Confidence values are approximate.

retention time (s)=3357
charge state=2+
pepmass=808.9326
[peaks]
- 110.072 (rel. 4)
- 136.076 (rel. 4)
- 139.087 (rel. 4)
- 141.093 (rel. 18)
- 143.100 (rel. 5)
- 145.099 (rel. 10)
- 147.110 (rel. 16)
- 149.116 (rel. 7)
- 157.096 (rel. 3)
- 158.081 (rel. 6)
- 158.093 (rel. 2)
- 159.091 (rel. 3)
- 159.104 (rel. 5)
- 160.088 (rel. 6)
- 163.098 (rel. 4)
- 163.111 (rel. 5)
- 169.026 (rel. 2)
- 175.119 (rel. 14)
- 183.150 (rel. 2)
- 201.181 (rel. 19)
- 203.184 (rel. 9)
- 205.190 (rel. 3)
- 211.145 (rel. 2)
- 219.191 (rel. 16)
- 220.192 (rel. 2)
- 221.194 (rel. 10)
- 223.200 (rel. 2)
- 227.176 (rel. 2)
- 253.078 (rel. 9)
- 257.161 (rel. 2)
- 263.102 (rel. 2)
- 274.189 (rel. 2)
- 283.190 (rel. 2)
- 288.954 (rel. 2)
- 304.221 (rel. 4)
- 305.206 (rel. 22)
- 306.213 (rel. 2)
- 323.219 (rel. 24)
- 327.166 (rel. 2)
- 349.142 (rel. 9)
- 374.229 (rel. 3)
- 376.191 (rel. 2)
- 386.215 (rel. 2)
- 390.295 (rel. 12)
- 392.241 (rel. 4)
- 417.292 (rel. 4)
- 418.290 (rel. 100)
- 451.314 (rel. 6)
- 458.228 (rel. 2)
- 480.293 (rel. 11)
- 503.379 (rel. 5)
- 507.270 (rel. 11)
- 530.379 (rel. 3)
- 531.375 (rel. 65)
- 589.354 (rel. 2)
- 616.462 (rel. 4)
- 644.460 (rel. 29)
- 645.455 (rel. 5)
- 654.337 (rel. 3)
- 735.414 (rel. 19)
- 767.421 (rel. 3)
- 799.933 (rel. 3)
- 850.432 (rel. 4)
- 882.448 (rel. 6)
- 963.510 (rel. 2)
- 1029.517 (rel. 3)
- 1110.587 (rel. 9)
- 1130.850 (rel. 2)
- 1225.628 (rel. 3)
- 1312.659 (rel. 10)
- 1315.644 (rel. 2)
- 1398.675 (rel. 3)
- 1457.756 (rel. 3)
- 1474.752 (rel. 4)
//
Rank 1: [+304.2054]-SDFLDFLSNVR
Match probability: 0.90
PTMs: an iTRAQ 8-plex tag on the N-terminus; Calculated monoisotopic mass: 1615.8513 Da; Cleavages seen: 8 of 10; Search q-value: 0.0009; Observed mass: 1615.851 Da; Residues the ladder does not order: L7-N9
Peak annotations: y1-NH3 = 158.093; y1 = 175.119; y2-NH3 = 257.161; y2 = 274.189; b1 = 392.241; y4-NH3 = 458.228; b2 = 507.270; b3 = 654.337; y6 = 735.414; b4 = 767.421; parent-H2O++ = 799.933; y7 = 850.432; b5 = 882.448; y8 = 963.510; b6 = 1029.517; y9 = 1110.587; y10 = 1225.628

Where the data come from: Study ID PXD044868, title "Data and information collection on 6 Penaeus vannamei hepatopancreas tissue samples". Organism of origin: Penaeus vannamei. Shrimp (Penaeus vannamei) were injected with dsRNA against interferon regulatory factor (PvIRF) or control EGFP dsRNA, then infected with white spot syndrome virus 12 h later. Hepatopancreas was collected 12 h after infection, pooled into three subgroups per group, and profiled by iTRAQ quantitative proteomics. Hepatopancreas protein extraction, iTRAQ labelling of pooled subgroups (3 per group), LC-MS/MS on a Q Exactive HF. Recorded for this sample: material: hepatopancreas; treatment: white spot syndrome virus infection; time: 12 h post infection. Proteolytic enzyme: trypsin. The peptides were measured on Q Exactive HF.